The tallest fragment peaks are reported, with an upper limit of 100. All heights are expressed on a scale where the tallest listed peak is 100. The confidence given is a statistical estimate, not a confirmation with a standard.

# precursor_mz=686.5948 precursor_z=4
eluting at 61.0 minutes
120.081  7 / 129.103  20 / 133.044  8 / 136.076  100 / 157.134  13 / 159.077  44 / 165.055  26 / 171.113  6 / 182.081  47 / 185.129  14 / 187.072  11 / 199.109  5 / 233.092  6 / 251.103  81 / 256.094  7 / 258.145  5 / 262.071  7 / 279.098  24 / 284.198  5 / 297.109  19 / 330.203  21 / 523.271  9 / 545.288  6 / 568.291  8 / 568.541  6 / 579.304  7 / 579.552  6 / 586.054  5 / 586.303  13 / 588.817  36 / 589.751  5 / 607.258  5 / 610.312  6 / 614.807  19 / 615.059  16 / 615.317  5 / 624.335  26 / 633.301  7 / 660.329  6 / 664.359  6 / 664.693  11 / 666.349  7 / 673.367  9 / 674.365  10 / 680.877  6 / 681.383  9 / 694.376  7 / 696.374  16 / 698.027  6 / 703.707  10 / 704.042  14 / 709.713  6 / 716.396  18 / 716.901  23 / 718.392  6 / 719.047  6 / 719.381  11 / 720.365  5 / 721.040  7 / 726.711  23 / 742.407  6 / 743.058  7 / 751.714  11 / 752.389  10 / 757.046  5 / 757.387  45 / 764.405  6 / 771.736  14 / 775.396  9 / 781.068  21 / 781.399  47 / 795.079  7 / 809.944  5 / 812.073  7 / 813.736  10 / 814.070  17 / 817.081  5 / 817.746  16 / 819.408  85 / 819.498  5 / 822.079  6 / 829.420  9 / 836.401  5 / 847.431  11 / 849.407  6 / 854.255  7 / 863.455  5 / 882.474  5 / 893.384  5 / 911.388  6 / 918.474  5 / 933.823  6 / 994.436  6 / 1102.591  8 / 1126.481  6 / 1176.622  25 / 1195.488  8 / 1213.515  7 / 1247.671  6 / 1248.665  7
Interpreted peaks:
136.076: imm Y
251.103: a2
258.145: int(SVA)
279.098: b2
284.198: int(VAI)
330.203: y3
588.817: y10(2+)
607.258: b11(2+)
624.335: y11(2+)
674.365: y6
680.877: y12(2+)
681.383: y12(2+) 13C
716.396: y13(2+)
716.901: y13(2+) 13C
718.392: int(PYNKSK)
893.384: b8-H2O
911.388: b8
994.436: b9-H2O
1126.481: b10
1176.622: y10
1195.488: b11-H2O
1213.515: b11
1247.671: y11
1248.665: y11 13C
Potential peptides:
* DYTSRSNSTNSVAIAPYNKSKEPTL - 90%
PTMs: none; Monoisotopic mass: 2742.3461 Da; Bond coverage: 10 of 24; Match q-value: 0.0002; Order taken from the database: D1-Y2, T3-S8, T9-N10, P16-K19, S20-E22, P23-L25

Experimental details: The enzyme used for digestion was Asp-N. How were the spectra acquired? On Orbitrap Exploris 480, using HCD.